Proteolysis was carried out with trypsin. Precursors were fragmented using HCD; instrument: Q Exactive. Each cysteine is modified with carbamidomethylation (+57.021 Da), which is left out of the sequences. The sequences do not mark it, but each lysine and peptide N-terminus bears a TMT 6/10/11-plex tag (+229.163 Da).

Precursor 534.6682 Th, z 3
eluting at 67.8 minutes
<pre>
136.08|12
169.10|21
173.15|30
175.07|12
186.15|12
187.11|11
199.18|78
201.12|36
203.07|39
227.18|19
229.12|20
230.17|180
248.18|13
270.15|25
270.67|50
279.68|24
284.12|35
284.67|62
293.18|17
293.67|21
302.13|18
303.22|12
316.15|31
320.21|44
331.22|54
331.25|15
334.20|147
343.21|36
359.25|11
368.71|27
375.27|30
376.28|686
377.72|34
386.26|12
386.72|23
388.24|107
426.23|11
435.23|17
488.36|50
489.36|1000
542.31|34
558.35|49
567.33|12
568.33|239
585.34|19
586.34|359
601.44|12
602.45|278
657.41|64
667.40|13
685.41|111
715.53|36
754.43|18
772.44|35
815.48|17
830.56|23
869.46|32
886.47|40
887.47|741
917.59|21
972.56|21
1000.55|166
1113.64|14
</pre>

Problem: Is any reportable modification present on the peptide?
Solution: Negative.

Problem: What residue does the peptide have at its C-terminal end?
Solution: Lysine [K].

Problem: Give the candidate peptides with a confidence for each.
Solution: TGPTVSDLILK
Estimated probability: 99%

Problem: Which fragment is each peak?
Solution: 169.10 is internal VS-18; 175.07 is internal SD-28; 187.11 is internal VS; 199.18 is internal LI-28; 201.12 is internal TV; 203.07 is internal SD; 227.18 is internal LI; 229.12 is internal DL; 230.17 is intact tag; 284.12 is internal VSD-18; 302.13 is internal VSD; 303.22 is a1; 316.15 is internal SDL; 331.22 is b1; 359.25 is y1-17; 376.28 is y1; 388.24 is b2; 489.36 is y2; 558.35 is a4; 568.33 is b4-18; 586.34 is b4; 602.45 is y3; 657.41 is a5; 667.40 is b5-18; 685.41 is b5; 715.53 is y4; 754.43 is b6-18; 772.44 is b6; 830.56 is y5; 869.46 is b7-18; 887.47 is b7; 917.59 is y6; 972.56 is a8; 1000.55 is b8; 1113.64 is b9

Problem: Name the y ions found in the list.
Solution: y1, y2, y3, y4, y5 and y6.

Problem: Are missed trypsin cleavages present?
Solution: There are none.